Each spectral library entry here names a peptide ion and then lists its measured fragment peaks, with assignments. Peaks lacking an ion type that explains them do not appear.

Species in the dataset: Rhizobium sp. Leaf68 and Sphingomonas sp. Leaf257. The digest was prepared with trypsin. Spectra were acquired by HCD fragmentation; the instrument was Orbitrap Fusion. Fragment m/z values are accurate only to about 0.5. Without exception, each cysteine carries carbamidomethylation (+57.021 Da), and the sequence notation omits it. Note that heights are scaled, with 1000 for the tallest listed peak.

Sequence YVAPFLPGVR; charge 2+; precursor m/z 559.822
- mass=120.11;height=67 [imm F]
- mass=175.09;height=74 [y1]
- mass=235.10;height=938 [a2]
- mass=245.09;height=232 [b2-H2O]
- mass=263.08;height=658 [b2]
- mass=314.24;height=21 [y3-NH3]
- mass=316.15;height=122 [b3-H2O]
- mass=331.28;height=25 [y3]
- mass=334.15;height=138 [b3]
- mass=393.25;height=578 [y7(2+)]
- mass=411.29;height=74 [y4-NH3]
- mass=412.20;height=25 [y4-NH3 isotope]
- mass=428.39;height=937 [y4]
- mass=429.34;height=185 [y4 isotope]
- mass=541.39;height=325 [y5]
- mass=542.37;height=48 [y5 isotope]
- mass=688.41;height=411 [y6]
- mass=689.47;height=78 [y6 isotope]
- mass=785.47;height=1000 [y7]
- mass=786.46;height=197 [y7 isotope]
- mass=839.44;height=21 [y8-NH3]
- mass=856.50;height=516 [y8]
- mass=857.50;height=134 [y8 isotope]
- mass=955.55;height=42 [y9]
Posterior probability: 0.99

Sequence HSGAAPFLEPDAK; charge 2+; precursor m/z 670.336
- mass=129.13;height=413 [y1-H2O]
- mass=147.07;height=141 [y1]
- mass=197.15;height=79 [a2]
- mass=200.20;height=90 [y2-H2O]
- mass=218.19;height=526 [y2]
- mass=225.12;height=601 [b2]
- mass=254.09;height=59 [a3]
- mass=282.15;height=72 [b3]
- mass=325.18;height=52 [a4]
- mass=333.14;height=53 [y3]
- mass=353.13;height=190 [b4]
- mass=396.24;height=136 [a5]
- mass=406.22;height=114 [b5-H2O]
- mass=412.19;height=86 [y4-H2O]
- mass=424.24;height=817 [b5]
- mass=430.27;height=865 [y4]
- mass=431.23;height=90 [y4 isotope]
- mass=559.26;height=105 [y5]
- mass=650.41;height=61 [b7-H2O]
- mass=661.48;height=1000 [precursor-H2O(2+)]
- mass=668.33;height=101 [b7]
- mass=781.48;height=101 [b8]
- mass=882.56;height=56 [a9]
- mass=892.40;height=184 [b9-H2O]
- mass=910.48;height=351 [b9]
- mass=911.41;height=117 [b9 isotope]
- mass=916.59;height=483 [y8]
- mass=917.53;height=114 [y8 isotope]
- mass=987.51;height=132 [y9]
- mass=1058.69;height=65 [y10]
- mass=1104.60;height=68 [b11-H2O]
- mass=1115.61;height=213 [y11]
- mass=1116.60;height=54 [y11 isotope]
- mass=1122.50;height=68 [b11]
Posterior probability: 0.99

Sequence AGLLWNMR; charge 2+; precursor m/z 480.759
- mass=129.08;height=52 [b2]
- mass=159.03;height=48 [imm W]
- mass=175.08;height=74 [y1]
- mass=214.17;height=21 [a3]
- mass=242.11;height=341 [b3]
- mass=289.09;height=32 [y2-NH3]
- mass=306.21;height=46 [y2]
- mass=327.25;height=77 [a4]
- mass=360.24;height=50 [y5(2+)]
- mass=403.19;height=47 [y3-NH3]
- mass=420.23;height=249 [y3]
- mass=421.30;height=22 [y3 isotope]
- mass=589.26;height=44 [y4-NH3]
- mass=590.18;height=10 [y4-NH3 isotope]
- mass=606.30;height=1000 [y4]
- mass=607.33;height=134 [y4 isotope]
- mass=719.40;height=515 [y5]
- mass=720.33;height=68 [y5 isotope]
- mass=832.48;height=37 [y6]
- mass=889.49;height=35 [y7]
Posterior probability: 0.99

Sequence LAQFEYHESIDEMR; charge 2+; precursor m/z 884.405
- mass=157.06;height=243 [y1-H2O or a2]
- mass=175.11;height=209 [y1]
- mass=185.09;height=189 [b2]
- mass=306.17;height=549 [y2]
- mass=313.23;height=421 [b3]
- mass=435.18;height=893 [y3]
- mass=443.18;height=305 [b4-NH3]
- mass=550.23;height=321 [y4]
- mass=663.29;height=296 [y5]
- mass=728.48;height=691 [y11(2+)]
- mass=750.29;height=521 [y6]
- mass=751.22;height=173 [y6 isotope]
- mass=792.35;height=281 [y12(2+)]
- mass=827.94;height=650 [y13(2+)]
- mass=861.40;height=318 [y7-H2O or a7]
- mass=875.62;height=482 [precursor-H2O(2+)]
- mass=879.39;height=1000 [y7]
- mass=880.29;height=227 [y7 isotope]
- mass=889.41;height=340 [b7]
- mass=1016.43;height=986 [y8]
- mass=1017.43;height=512 [y8 isotope]
- mass=1179.59;height=167 [y9]
Posterior probability: 0.99